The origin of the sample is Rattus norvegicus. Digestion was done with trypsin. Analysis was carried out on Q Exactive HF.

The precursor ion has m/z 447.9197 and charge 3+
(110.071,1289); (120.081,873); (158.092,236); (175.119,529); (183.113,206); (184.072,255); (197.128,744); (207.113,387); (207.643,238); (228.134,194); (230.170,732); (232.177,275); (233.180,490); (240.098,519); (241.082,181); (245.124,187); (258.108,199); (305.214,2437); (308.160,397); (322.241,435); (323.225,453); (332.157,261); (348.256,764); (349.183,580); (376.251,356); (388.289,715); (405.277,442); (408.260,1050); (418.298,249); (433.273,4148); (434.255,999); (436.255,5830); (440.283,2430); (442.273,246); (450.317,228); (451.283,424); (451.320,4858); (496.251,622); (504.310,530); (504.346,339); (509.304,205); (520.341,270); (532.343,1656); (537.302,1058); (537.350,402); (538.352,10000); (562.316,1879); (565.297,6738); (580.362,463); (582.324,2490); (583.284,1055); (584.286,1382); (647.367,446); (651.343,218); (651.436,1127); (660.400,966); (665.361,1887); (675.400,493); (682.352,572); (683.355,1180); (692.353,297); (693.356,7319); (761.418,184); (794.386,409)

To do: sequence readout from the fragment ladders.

The neutral mass of the precursor (m/z 447.9197, 3+) is 1340.737 Da.

y series from the C-terminal end, starting value H2O + H+ (19.018):
y1 175.119: +156.101 = R
y3 349.183: +174.064 = a gap consistent with S + S
y4 496.251: +147.068 = F
y5 583.284: +87.033 = S
y6 682.352: +99.068 = V
Step from the last y ion to MH+: 659.39 = an unresolved gap

Reading from the N-terminal end, the b series starts at a proton (1.007):
b1 433.273: +432.266 = Q with the terminal +304.21
b2 532.343: +99.070 = V
b3 660.400: +128.057 = Q

That gives (tmtpro)-QVQVSF[174.064 Da]R; these steps do not settle the rest.

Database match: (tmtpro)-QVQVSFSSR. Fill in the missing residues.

Gap 174.064 -> SS (174.064)
The whole peptide comes to 1340.737 Da, against 1340.737 measured.

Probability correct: 99%
Fragment assignments: 175.119 [y1]; 349.183 [y3]; 496.251 [y4]; 583.284 [y5]; 682.352 [y6]; 433.273 [b1]; 532.343 [b2]; 660.400 [b3]; 158.092 [y1-NH3]; 245.124 [y2-NH3]; 332.157 [y3-NH3]; 405.277 [a1]; 504.346 [a2]; 120.081 [imm(F)]; 305.214 [cleaved tag]